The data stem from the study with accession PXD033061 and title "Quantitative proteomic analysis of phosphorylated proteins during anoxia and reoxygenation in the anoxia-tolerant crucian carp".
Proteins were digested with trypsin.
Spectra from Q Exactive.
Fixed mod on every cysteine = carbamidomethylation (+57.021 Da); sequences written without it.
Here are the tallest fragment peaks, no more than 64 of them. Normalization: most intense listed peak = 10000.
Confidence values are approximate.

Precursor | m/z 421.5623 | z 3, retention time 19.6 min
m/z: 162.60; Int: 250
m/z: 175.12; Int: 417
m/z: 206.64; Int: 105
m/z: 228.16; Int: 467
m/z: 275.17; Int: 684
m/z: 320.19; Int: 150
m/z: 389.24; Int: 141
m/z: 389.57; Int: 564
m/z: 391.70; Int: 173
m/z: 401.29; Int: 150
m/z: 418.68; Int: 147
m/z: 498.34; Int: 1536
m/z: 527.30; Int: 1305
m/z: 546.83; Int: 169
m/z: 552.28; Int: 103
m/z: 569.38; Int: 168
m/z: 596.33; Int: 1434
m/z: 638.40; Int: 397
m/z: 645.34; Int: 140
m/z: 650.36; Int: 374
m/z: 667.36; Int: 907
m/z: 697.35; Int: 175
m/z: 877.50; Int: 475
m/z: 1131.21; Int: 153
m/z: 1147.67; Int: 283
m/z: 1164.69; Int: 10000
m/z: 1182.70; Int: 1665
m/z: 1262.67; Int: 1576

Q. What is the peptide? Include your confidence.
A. VRRDS[+79.9663]APLLR
Confidence: secure, 99%
Other possibilities: none close

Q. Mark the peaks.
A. 175.12 y1+, 206.64 b3++, 401.29 y3+, 498.34 y4+, 527.30 b4+, 569.38 y5+, 596.33 b5-H3PO4+, 638.40 y6-H3PO4+, 667.36 b6-H3PO4+, 877.50 b8-H3PO4+, 1262.67 prec+

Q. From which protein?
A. 6-phosphofructo-2-kinase/fructose-2,6-bisphosphatase 2 (LOC113110987, A0A6P6QCJ3, Carassius auratus), residues 454 to 463; it is shared, with other genes numbering 1.

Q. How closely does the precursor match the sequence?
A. The mass error is -0.4 ppm, as the calculated m/z is 421.5625.